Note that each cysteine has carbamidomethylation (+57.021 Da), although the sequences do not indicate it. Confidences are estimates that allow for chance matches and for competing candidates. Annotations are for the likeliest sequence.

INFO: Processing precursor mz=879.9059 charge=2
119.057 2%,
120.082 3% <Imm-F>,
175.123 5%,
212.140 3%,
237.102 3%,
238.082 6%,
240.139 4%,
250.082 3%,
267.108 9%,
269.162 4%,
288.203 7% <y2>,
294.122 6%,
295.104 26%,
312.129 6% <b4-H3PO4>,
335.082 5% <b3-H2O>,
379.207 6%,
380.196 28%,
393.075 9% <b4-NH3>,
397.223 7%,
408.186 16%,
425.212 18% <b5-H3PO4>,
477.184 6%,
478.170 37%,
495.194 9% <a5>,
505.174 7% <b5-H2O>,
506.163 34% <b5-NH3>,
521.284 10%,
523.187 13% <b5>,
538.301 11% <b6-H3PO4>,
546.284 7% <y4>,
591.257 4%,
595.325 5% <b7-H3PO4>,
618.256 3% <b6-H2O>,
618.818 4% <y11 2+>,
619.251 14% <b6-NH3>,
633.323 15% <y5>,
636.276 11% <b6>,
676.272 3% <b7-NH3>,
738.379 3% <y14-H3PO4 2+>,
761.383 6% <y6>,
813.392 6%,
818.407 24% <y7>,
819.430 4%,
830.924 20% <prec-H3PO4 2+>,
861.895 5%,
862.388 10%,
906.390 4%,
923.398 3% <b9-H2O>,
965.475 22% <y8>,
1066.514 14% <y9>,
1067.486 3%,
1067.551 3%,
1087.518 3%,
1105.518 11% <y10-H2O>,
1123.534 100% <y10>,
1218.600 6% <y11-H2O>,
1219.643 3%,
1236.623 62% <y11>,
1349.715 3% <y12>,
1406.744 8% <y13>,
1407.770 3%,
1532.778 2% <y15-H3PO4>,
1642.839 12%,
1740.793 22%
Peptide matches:
1. QGS(ph)GIIGTFGQSEELR (firm, 99%)
Theoretical neutral mass: 1757.7985 Da
Precursor error: -0.7 ppm
Matched intensity: 64%
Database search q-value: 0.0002
Precursor neutral mass: 1757.797 Da

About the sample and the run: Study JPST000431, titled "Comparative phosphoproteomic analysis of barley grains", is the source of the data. The study asks how abscisic acid signalling through protein phosphorylation changes during after-ripening, when barley seed dormancy is lost. Phosphoproteomes of embryos from barley grains were compared. The sample: organism: Hordeum vulgare; material: seed embryo; extract: phosphopeptide enrichment (HAMMOC). The proteins underwent trypsin digestion. Recorded on TripleTOF 5600.